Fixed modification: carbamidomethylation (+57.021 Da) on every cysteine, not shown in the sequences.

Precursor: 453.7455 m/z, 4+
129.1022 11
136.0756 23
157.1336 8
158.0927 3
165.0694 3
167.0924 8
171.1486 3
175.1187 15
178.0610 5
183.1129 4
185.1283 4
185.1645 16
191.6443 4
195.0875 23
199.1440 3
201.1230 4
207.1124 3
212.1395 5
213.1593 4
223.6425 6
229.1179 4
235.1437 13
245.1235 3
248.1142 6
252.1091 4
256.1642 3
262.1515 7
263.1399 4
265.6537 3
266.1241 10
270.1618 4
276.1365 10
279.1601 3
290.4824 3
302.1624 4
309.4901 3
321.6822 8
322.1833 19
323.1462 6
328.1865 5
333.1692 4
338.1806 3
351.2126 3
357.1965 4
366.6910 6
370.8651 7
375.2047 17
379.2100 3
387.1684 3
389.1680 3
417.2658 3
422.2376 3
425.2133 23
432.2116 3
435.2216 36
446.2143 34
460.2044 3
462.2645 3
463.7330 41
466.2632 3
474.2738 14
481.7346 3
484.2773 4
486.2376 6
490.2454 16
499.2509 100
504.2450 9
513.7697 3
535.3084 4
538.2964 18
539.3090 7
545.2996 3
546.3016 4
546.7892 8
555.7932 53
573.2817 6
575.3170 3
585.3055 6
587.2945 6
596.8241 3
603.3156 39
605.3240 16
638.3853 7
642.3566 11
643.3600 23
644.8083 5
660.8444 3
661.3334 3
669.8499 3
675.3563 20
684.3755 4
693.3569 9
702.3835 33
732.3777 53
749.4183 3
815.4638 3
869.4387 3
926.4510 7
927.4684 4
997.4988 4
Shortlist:
1. M[+15.9949]KVVEVLAGHGHLYSR	very high
Modifications: oxidation on M1 | Matched intensity: 74% | Bond coverage: 14 of 15 | Protein: Fatty acid synthase (FASN, P49327) | Residues the ladder does not order: M1-K2
Fragment ions:
136.0756 imm Y
157.1336 LA-CO internal
158.0927 y1-NH3
167.0924 GH-CO internal
171.1486 VV-CO internal
175.1187 y1
185.1283 LA internal
185.1645 VL-CO internal
195.0875 GH internal
199.1440 VV internal
201.1230 VE-CO internal
212.1395 b2-CH4SO
213.1593 VL internal
229.1179 VE internal
245.1235 y2-NH3
252.1091 GHG internal
262.1515 y2
266.1241 AGH internal
276.1365 b2
290.4824 y7³⁺
302.1624 b5²⁺
309.4901 y8³⁺
323.1462 AGHG internal
328.1865 VVE internal
333.1692 y9³⁺
338.1806 y5²⁺
357.1965 b3-H2O
366.6910 y6²⁺
370.8651 y10³⁺
375.2047 b3
379.2100 LAGH internal
389.1680 GHGH internal
425.2133 y3
435.2216 y7²⁺
463.7330 y8²⁺
474.2738 b4
490.2454 y9-H2O²⁺
499.2509 y9²⁺
538.2964 y4
539.3090 y4 isotope
546.7892 y10-H2O²⁺
555.7932 y10²⁺
575.3170 a5
585.3055 b5-H2O
603.3156 b5
605.3240 y11²⁺
638.3853 b6-CH4SO
660.8444 y12-H2O²⁺
661.3334 y12-NH3²⁺
669.8499 y12²⁺
675.3563 y5
684.3755 b6-H2O
702.3835 b6
732.3777 y6
815.4638 b7
869.4387 y7
926.4510 y8
927.4684 y8 isotope
997.4988 y9

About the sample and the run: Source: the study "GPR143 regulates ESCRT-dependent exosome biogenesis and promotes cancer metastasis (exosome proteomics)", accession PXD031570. The sample under study is from Homo sapiens. The sample: strain: MCF7; material: exosomes. Acquisition was done on Q Exactive.